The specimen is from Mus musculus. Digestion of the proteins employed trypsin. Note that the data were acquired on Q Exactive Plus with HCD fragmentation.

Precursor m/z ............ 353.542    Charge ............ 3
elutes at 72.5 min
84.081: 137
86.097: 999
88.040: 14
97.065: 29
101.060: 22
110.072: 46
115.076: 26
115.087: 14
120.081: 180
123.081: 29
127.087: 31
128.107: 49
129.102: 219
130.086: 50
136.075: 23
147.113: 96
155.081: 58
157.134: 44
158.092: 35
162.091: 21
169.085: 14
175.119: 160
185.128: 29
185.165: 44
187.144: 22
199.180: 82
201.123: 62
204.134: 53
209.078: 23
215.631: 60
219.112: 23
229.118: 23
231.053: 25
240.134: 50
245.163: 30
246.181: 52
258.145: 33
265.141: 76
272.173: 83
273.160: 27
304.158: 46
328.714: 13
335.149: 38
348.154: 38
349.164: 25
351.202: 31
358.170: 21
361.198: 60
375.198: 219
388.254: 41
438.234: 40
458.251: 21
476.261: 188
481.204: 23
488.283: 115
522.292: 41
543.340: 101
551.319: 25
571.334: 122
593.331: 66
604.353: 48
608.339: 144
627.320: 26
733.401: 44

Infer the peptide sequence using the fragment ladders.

Neutral mass 1057.604 Da (precursor m/z 353.542, 3+).

y fragments, read from the C-terminus, starting with one water and one proton (19.018):
y1 175.119: +156.101 = R
y2 304.158: +129.039 = E
y3 375.198: +71.040 = A
y4 488.283: +113.085 = L/I
Spacing between the final y ion and MH+: 570.33 = a gap, left open

b series from the N-terminal end, starting value H+ (1.007):
b ion 361.198: +360.191 = a gap, left open
b ion 458.251: +97.053 = P
b ion 571.334: +113.083 = L/I

These steps get as far as [360.191 Da]PLLAER, leaving the gaps open. Each L may be isoleucine.

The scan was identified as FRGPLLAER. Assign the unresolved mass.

Gap 360.191 -> FRG (360.191)
Its calculated mass is 1057.603 Da, and the precursor gives 1057.604.

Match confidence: very high
Peak annotations: 86.097 (imm(L/I)) | 375.198 (y3) | 120.081 (imm(F)) | 175.119 (y1) | 571.334 (b5) | 488.283 (y4) | 543.340 (a5) | 361.198 (b3) | 155.081 (internal GP) | 304.158 (y2) | 157.134 (internal LA-CO) | 158.092 (y1-NH3) | 127.087 (internal GP-CO) | 185.128 (internal LA) | 358.170 (y3-NH3) | 458.251 (b4)